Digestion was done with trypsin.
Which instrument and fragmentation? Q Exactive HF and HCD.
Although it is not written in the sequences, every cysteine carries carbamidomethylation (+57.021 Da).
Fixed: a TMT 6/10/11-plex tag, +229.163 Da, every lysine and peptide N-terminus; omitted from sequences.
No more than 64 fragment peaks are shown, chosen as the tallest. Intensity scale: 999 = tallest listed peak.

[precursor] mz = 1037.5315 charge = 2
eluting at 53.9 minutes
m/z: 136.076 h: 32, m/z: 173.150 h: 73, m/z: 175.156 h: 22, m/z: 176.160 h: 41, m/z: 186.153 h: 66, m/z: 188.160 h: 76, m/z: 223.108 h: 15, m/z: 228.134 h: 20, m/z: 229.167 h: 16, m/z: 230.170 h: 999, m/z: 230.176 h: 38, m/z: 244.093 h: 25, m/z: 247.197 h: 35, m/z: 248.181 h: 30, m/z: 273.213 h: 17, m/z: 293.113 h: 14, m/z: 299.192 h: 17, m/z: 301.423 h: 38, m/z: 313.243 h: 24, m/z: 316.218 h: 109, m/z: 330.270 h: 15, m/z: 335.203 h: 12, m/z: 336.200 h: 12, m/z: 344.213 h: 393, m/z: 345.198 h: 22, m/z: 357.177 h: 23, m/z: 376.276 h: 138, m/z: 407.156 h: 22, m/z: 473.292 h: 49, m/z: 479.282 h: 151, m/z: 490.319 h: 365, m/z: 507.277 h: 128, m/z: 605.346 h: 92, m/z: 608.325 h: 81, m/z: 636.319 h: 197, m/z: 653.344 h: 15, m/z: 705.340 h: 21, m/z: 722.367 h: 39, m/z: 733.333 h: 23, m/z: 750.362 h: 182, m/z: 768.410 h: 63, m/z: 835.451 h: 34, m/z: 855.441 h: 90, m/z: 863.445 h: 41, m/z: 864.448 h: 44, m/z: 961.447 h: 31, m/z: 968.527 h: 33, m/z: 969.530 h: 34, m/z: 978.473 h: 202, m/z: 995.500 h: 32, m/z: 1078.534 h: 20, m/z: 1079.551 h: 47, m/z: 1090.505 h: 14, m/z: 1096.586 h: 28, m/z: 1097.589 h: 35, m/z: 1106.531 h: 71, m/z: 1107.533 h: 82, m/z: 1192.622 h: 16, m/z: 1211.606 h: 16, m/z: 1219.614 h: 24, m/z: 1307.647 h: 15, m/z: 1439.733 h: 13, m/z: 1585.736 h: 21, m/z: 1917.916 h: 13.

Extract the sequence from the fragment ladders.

The precursor at m/z 1037.5315 with charge 2+ has a neutral mass of 2073.048 Da.

y ladder, read from the C-terminal end, beginning with water plus a proton (19.018):
y1 376.276: +357.258 = K(+229.16)
y2 490.319: +114.043 = N
y3 605.346: +115.027 = D
y4 768.410: +163.064 = Y
y5 855.441: +87.031 = S
y6 968.527: +113.086 = L/I
y7 1096.586: +128.059 = Q
y8 1211.606: +115.020 = D
Beyond the last y ion, up to the whole peptide (MH+): 862.45 = an unresolved gap

b-ion ladder, read starting at the N-terminus, from a single proton (1.007):
b1 344.213: +343.206 = N with the terminal +229.16
b2 507.277: +163.064 = Y
b3 636.319: +129.042 = E
b4 750.362: +114.043 = N
b5 863.445: +113.083 = L/I
b6 978.473: +115.028 = D
b7 1106.531: +128.058 = Q
b8 1219.614: +113.083 = L/I

Assigned peptide NYENLDQLSYDNK, theoretical mass 2073.042 Da. The mass differences alone cannot distinguish L from I.

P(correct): 0.99
Fragment matches:
136.076 immonium Y
228.134 internal NL
230.170 whole tag
244.093 internal EN
293.113 internal YE
316.218 a1
344.213 b1
357.177 internal ENL
376.276 y1
407.156 internal YEN
473.292 y2-NH3
479.282 a2
490.319 y2
507.277 b2
605.346 y3
608.325 a3
636.319 b3
722.367 a4
733.333 b4-NH3
750.362 b4
768.410 y4
835.451 a5
855.441 y5
863.445 b5
864.448 b5 iso1
961.447 b6-NH3
968.527 y6
969.530 y6 iso1
978.473 b6
1078.534 a7
1079.551 y7-NH3
1096.586 y7
1097.589 y7 iso1
1106.531 b7
1107.533 b7 iso1
1211.606 y8
1219.614 b8